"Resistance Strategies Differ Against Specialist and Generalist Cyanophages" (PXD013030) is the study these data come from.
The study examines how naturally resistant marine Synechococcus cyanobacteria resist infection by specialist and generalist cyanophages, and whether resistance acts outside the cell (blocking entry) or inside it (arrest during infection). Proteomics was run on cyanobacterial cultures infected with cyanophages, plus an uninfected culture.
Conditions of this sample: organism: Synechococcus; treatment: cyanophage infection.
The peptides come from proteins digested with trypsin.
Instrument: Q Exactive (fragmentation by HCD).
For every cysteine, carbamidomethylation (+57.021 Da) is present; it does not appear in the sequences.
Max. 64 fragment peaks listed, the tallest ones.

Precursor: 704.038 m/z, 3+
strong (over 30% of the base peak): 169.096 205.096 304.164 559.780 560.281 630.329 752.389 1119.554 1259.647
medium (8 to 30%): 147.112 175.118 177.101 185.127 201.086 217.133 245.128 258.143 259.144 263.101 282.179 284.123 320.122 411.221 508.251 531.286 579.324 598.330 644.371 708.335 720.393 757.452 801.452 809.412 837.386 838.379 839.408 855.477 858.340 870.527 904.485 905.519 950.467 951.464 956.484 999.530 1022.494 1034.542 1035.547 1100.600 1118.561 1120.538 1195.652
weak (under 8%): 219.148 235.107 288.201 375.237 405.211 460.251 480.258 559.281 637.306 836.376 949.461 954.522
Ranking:
* GFVFGVPFPYSM(ox)HNLLLR: fairly high
PTMs: oxidation on M12
Theoretical neutral mass: 2109.0870 Da
Backbone bonds with an ion: 8 of 17
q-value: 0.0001
Fragment annotation:
  630.329 y10 2+
  752.389 y12 2+
  205.096 b2
  304.164 b3
  1259.647 y10
  177.101 a2
  598.330 y10-CH4SO 2+
  175.118 y1
  720.393 y12-CH4SO 2+
  1195.652 y10-CH4SO
  999.530 y8
  508.251 b5
  288.201 y2
  480.258 a5